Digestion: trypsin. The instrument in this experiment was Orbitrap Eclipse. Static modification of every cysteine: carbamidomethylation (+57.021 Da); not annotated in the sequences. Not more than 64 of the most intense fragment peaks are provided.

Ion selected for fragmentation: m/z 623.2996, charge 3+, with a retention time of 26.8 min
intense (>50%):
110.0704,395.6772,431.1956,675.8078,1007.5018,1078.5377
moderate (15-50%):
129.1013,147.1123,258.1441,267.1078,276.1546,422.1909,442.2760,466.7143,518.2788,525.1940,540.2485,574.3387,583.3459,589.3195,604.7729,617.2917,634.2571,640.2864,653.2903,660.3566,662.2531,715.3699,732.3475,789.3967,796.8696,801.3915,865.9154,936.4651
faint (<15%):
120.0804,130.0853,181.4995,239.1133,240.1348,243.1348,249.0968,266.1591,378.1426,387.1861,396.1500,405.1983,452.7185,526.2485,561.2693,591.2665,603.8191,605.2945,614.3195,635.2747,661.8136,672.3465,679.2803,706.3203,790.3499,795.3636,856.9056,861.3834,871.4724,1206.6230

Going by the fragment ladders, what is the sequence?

The precursor appears at m/z 623.2996 with charge 3+; its neutral mass is 1866.877 Da.

y series, reading in from the C-terminus, initial value water plus a proton (19.018):
y1 147.1123: +128.0945 = K
y2 276.1546: +129.0423 = E
y3 405.1983: +129.0437 = E
y4 518.2788: +113.0805 = L/I
y5 589.3195: +71.0407 = A
y6 660.3566: +71.0371 = A
y7 789.3967: +129.0401 = E
y8 936.4651: +147.0684 = F
y9 1007.5018: +71.0367 = A
y10 1078.5377: +71.0359 = A
y11 1206.6230: +128.0853 = K
What remains between the final y ion and the whole peptide (MH+)? 661.26 = a gap of unknown composition

b ladder (N-terminus first), start = proton (1.007):
b2 267.1078: +266.1005 = possibly E + H
b3 396.1500: +129.0422 = E
b4 525.1940: +129.0440 = E
b5 662.2531: +137.0591 = H
b6 790.3499: +128.0968 = K
b7 861.3834: +71.0335 = A

Combined: (266.1005 Da)EEHKAAFEAALEEK. These steps give only the mass of each gap. L is written for L/I.

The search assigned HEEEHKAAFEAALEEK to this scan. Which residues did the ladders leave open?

The gap of 266.1005 is HE, calculated 266.102.
The whole peptide comes to 1866.875 Da, against 1866.877 measured.

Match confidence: confident
Ions assigned:
y1	147.1123
y2	276.1546
y3	405.1983
y4	518.2788
y5	589.3195
y6	660.3566
y7	789.3967
y8	936.4651
y9	1007.5018
y10	1078.5377
y11	1206.6230
y11(2+)	603.8191
y12(2+)	672.3465
y14(2+)	801.3915
y15(2+)	865.9154
b2	267.1078
b3	396.1500
b4	525.1940
b5	662.2531
b6	790.3499
b6(2+)	395.6772
b7	861.3834
b7(2+)	431.1956
b8(2+)	466.7143
b9(2+)	540.2485
b10(2+)	604.7729
b11(2+)	640.2864
b12(2+)	675.8078
b13(2+)	732.3475
b14(2+)	796.8696
y1-18	129.1013
y1-17	130.0853
y2-18	258.1441
y3-18	387.1861
y15-18(2+)	856.9056
b2-18	249.0968
b3-18	378.1426
b7-18(2+)	422.1909
a2	239.1133
a5	634.2571
p-18(3+)	617.2917
internal LE	243.1348
internal HK	266.1591
imm(H)	110.0704
imm(F)	120.0804